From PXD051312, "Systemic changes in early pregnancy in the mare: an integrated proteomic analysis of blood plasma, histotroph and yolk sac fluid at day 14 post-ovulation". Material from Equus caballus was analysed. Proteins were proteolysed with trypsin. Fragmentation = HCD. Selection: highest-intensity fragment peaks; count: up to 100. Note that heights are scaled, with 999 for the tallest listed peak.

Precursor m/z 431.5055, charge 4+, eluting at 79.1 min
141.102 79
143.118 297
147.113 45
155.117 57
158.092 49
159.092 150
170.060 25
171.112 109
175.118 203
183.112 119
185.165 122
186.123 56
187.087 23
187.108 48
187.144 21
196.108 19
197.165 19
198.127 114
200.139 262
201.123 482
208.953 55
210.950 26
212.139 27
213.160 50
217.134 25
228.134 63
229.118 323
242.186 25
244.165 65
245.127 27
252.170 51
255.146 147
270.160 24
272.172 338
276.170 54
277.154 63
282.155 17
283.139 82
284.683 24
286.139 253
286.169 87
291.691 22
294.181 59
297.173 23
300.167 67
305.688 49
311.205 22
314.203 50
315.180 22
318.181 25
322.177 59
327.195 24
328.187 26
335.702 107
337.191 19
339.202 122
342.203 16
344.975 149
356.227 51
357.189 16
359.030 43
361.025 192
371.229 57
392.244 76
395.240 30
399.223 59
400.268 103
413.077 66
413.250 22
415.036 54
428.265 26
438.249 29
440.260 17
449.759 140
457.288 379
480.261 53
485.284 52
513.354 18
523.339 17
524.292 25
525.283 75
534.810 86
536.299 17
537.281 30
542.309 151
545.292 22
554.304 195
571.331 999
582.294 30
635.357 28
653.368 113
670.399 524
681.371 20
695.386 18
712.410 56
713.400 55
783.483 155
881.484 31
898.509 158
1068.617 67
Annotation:
y1: 175.118
y2: 272.172
y3: 400.268
y4: 457.288
y5: 571.331
y5++: 286.169
y6: 670.399
y6++: 335.702
y7: 783.483
y7++: 392.244
y8: 898.509
y8++: 449.759
y10: 1068.617
y10++: 534.810
b2: 228.134
b3: 356.227
b4: 542.309
b6: 712.410
b7++: 413.250
y1-NH3: 158.092
y2-NH3: 255.146
y4-NH3: 440.260
y5-NH3: 554.304
y6-NH3: 653.368
y8-NH3: 881.484
b3-NH3: 339.202
b4-H2O: 524.292
b4-NH3: 525.283
b6-NH3: 695.386
a2: 200.139
IG-CO internal: 143.118
IG internal: 171.112
LV-CO internal: 185.165
GK internal: 186.123
LD-CO internal: 201.123
LV internal: 213.160
LD internal: 229.118
LK internal: 242.186
GLD internal: 286.139
NGK internal: 300.167
KW internal: 315.180
DLV internal: 328.187
LDL internal: 342.203
WIG internal: 357.189
IGLD internal: 399.223
LKW internal: 428.265
KWIG internal: 485.284
Imm-W: 159.092
Proposed sequence: NLKWIGLDLVNGKPR, 99%
Precursor error: -0.7 ppm; Intensity explained: 75%; Precursor neutral mass: 1721.993 Da